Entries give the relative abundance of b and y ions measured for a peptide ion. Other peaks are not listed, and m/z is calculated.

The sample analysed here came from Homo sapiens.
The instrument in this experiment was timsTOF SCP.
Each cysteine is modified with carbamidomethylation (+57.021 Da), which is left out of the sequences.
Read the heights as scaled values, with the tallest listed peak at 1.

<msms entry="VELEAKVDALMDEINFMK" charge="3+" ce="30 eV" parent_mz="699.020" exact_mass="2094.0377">
<x>229.118 342.202 391.199 425.222 471.245 478.258 514.233 534.800 539.265 542.282 570.775 652.349 663.807 670.377 722.355 777.389 781.391 812.907 835.919 877.429 884.472 896.418 933.971 955.509 1027.459 1068.594 1199.634 1211.580</x>
<intensity>1.000 0.725 0.931 0.878 0.771 0.718 0.832 0.069 0.580 0.466 0.977 0.366 0.069 0.076 0.687 0.962 0.695 0.695 0.802 0.626 0.511 0.947 0.817 0.168 0.527 0.176 0.641 0.405</intensity>
<annotation>"b2" "b3" "y6++" "y3" "b4" "b9++" "y8++" "b10++" "y4" "b5" "y9++" "y5" "y11++" "b6" "b13++" "y13++" "y6" "y14++" "b15++" "y15++" "b8" "y7" "y16++" "b9" "y8" "b10" "b11" "y10"</annotation>
</msms>

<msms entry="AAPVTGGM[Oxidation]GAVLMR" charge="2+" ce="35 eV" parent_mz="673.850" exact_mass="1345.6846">
<x>339.203 419.243 497.272 554.293 646.370 758.350 793.406 850.427 907.449 1008.497 1275.655</x>
<intensity>0.521 0.291 0.449 0.373 0.684 1.000 0.296 0.326 0.245 0.245 0.342</intensity>
<annotation>"b4" "y3" "b6" "b7" "y6" "b9" "y7" "y8" "y9" "y10" "y13"</annotation>
</msms>

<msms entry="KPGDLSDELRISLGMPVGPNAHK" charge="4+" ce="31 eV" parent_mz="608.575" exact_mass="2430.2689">
<x>312.167 355.209 398.203 410.227 469.252 556.291 566.305 598.320 612.833 623.326 656.349 712.891 713.346 722.394 741.402 806.922 819.447 855.448 917.486 933.493 1481.796</x>
<intensity>0.866 0.586 0.720 0.873 0.503 0.663 0.688 0.401 1.000 0.630 0.618 0.478 0.465 0.535 0.885 0.943 0.363 0.401 0.497 0.529 0.338</intensity>
<annotation>"y6++" "y3" "b4" "y8++" "y4" "b10++" "y5" "b6" "b11++" "y6" "b12++" "b13++" "b7" "y7" "b14++" "b15++" "y8" "b16++" "y17++" "b18++" "b14"</annotation>
</msms>

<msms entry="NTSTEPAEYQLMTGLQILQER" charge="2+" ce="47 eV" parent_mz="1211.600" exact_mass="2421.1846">
<x>432.220 533.220 545.304 658.388 786.447 956.552 1234.559</x>
<intensity>0.548 0.437 0.881 1.000 0.738 0.643 0.405</intensity>
<annotation>"y3" "b5" "y4" "y5" "y6" "y8" "b11"</annotation>
</msms>

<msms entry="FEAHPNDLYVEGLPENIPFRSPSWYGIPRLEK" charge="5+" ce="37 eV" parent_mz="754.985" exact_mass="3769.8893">
<x>378.242 406.172 485.214 755.477 811.337 812.499 916.994 924.421 1143.605</x>
<intensity>0.648 1.000 0.403 0.459 0.239 0.371 0.484 0.440 0.616</intensity>
<annotation>"y6++" "b7++" "b4" "y6" "b7" "y7" "y15++" "b8" "y19++"</annotation>
</msms>

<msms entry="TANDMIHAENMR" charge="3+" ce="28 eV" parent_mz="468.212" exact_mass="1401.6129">
<x>306.159 379.174 392.176 420.202 435.716 501.236 549.238 549.245 558.750 615.771 620.282 651.290 757.341 854.383 870.425 1001.466 1116.492</x>
<intensity>0.314 1.000 0.305 0.473 0.232 0.265 0.601 0.435 0.281 0.279 0.964 0.250 0.806 0.113 0.298 0.111 0.104</intensity>
<annotation>"y2" "y6++" "b7++" "y3" "y7++" "y8++" "b10++" "y4" "y9++" "y10++" "y5" "y11++" "y6" "b8" "y7" "y8" "y9"</annotation>
</msms>

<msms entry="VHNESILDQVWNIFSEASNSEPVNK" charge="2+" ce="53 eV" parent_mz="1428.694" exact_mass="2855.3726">
<x>237.135 457.277 480.220 586.320 673.352 680.336 945.464 1036.506 1161.538</x>
<intensity>0.458 0.486 0.732 0.296 0.437 0.599 0.394 1.000 0.289</intensity>
<annotation>"b2" "y4" "b4" "y5" "y6" "b6" "y9" "b9" "y11"</annotation>
</msms>

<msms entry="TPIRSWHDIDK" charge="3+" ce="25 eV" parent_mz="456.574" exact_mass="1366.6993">
<x>375.224 439.735 490.251 528.765 553.791 585.307 611.304 627.310 633.833 741.404 900.421</x>
<intensity>0.461 0.471 0.446 0.611 1.000 0.617 0.451 0.746 0.865 0.301 0.140</intensity>
<annotation>"y3" "b7++" "y4" "y8++" "b9++" "y9++" "b10++" "y5" "y10++" "b6" "y7"</annotation>
</msms>

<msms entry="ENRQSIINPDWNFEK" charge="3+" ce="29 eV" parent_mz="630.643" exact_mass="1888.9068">
<x>400.194 468.217 525.238 528.253 584.291 615.284 638.322 723.346 728.369 838.373 841.453 935.426 955.496 1049.469</x>
<intensity>0.237 0.852 0.580 0.503 0.053 0.668 0.053 0.296 0.615 0.503 0.426 0.379 1.000 0.361</intensity>
<annotation>"b3" "y7++" "y8++" "b4" "b10++" "b5" "y10++" "y5" "b6" "y6" "b7" "y7" "b8" "y8"</annotation>
</msms>

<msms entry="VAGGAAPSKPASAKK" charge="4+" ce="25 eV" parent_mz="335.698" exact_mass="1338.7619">
<x>275.208 285.156 346.245 356.193 427.230 433.277 457.277 492.795 504.314 524.283 601.367 729.462 816.494</x>
<intensity>0.184 0.364 0.313 0.250 0.207 0.205 0.424 0.273 0.273 0.116 1.000 0.194 0.162</intensity>
<annotation>"y2" "b4" "y3" "b5" "b6" "y4" "y9++" "y10++" "y5" "b7" "y6" "y7" "y8"</annotation>
</msms>

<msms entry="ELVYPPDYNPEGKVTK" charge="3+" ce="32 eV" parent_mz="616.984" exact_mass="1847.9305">
<x>243.134 248.160 342.202 379.724 436.745 475.324 505.266 532.345 624.317 661.388 672.843 754.375 758.441 803.909 860.451 872.484 977.461 1035.547</x>
<intensity>0.160 0.215 0.153 0.274 0.318 0.158 0.205 0.120 0.623 0.165 1.000 0.323 0.130 0.165 0.139 0.189 0.123 0.184</intensity>
<annotation>"b2" "y2" "b3" "y7++" "y8++" "y4" "b4" "y5" "y11++" "y6" "y12++" "y13++" "y7" "y14++" "y15++" "y8" "b8" "y9"</annotation>
</msms>

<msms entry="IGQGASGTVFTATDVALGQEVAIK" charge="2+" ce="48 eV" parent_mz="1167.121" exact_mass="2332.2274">
<x>331.234 427.230 430.302 514.262 559.345 571.283 672.331 744.425 771.400 857.509 918.468 928.546 1019.516 1090.553 1142.642 1243.689 1405.696 1415.774 1562.842</x>
<intensity>0.898 0.720 0.678 0.856 0.805 1.000 0.263 0.907 0.585 0.619 0.669 0.915 0.534 0.381 0.517 0.288 0.576 0.186 0.432</intensity>
<annotation>"y3" "b5" "y4" "b6" "y5" "b7" "b8" "y7" "b9" "y8" "b10" "y9" "b11" "b12" "y11" "y12" "b15" "y14" "y15"</annotation>
</msms>

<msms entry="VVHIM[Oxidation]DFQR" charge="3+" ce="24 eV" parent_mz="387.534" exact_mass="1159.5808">
<x>336.203 449.287 450.246 481.729 531.263 565.273 711.349 712.308 825.392</x>
<intensity>0.701 0.610 0.390 0.688 0.929 0.461 0.493 0.474 1.000</intensity>
<annotation>"b3" "b4" "y3" "y7++" "y8++" "y4" "b6" "y5" "y6"</annotation>
</msms>

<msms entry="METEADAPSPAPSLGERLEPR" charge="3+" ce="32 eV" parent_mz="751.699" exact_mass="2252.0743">
<x>272.172 362.138 491.181 528.793 562.218 577.320 677.245 704.881 748.282 753.407 788.926 846.439 881.958 946.479 997.003</x>
<intensity>0.119 0.170 0.316 0.417 0.427 0.468 0.372 0.335 0.335 1.000 0.500 0.188 0.417 0.395 0.289</intensity>
<annotation>"y2" "b3" "b4" "y9++" "b5" "y10++" "b6" "y13++" "b7" "y14++" "y15++" "y16++" "y17++" "y18++" "y19++"</annotation>
</msms>